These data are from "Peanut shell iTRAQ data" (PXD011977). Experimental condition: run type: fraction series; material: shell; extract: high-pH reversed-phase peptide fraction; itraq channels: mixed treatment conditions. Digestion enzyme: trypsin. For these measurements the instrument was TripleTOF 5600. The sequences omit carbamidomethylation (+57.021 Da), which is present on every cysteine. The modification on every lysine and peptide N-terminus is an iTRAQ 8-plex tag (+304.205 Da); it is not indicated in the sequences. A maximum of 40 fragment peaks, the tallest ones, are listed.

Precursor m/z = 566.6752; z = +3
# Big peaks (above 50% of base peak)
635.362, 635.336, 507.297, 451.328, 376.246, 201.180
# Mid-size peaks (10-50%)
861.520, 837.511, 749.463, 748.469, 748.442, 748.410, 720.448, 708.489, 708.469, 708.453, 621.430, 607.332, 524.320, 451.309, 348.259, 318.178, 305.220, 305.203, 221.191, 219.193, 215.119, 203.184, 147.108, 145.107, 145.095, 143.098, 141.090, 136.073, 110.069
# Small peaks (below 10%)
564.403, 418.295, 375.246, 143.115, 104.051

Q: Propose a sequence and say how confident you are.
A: AMQLLESGLK, probability 0.99

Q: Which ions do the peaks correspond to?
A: {"104.05": "immonium M", "348.26": "a1", "376.25": "b1", "451.33": "y1", "507.30": "b2", "564.40": "y2", "621.43": "y3", "635.36": "b3", "708.45": "y4", "748.44": "b4", "837.51": "y5", "861.52": "b5"}

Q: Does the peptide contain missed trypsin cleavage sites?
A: Zero.